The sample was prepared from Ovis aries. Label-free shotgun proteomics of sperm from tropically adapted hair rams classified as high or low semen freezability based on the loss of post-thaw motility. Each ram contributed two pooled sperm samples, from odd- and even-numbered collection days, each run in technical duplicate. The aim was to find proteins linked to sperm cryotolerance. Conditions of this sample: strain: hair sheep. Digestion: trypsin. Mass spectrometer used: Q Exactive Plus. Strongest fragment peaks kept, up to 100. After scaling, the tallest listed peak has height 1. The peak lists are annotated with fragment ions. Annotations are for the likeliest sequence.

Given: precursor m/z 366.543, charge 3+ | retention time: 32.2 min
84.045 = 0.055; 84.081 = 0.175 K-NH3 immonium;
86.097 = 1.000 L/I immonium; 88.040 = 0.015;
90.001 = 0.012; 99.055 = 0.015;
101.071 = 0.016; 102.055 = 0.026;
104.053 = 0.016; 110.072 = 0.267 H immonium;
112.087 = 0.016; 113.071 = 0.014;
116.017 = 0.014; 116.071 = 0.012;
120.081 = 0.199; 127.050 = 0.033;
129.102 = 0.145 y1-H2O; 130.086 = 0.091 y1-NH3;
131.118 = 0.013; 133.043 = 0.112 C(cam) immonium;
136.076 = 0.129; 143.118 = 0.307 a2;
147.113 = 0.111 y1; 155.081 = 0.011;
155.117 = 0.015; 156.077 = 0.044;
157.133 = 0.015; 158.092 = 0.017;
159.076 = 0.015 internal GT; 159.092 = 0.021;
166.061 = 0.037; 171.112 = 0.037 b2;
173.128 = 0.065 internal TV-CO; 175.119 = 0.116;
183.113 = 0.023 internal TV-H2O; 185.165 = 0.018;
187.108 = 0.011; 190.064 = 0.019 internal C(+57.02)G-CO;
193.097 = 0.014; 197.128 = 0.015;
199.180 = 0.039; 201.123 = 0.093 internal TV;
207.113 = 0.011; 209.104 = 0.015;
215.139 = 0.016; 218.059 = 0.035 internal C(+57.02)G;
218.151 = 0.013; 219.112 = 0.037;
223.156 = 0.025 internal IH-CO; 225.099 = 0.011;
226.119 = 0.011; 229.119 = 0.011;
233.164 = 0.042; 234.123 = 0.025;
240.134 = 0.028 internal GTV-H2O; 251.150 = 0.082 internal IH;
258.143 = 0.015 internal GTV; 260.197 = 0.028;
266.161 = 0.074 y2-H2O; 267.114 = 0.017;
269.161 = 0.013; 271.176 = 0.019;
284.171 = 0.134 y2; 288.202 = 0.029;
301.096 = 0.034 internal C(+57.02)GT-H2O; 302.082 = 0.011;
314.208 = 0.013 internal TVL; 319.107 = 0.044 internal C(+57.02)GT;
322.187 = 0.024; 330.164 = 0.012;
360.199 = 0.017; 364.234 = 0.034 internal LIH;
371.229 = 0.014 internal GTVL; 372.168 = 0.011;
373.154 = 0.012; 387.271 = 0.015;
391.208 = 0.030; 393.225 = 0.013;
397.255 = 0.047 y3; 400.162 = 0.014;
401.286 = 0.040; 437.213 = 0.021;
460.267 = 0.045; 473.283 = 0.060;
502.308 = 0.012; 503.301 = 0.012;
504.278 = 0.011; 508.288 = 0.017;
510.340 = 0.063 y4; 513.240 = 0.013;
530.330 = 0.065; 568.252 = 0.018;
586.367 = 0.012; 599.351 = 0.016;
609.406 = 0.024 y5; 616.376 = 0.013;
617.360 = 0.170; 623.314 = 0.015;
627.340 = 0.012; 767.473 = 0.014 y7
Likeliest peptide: GLC(+57.02)GTVLIHK (secure, 99%)
Share of listed intensity explained: 62% | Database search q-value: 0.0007 | Source protein: Triokinase and FMN cyclase (TKFC, A0AC11BKL8) | Organism: Ovis aries | Precursor neutral mass: 1096.607 Da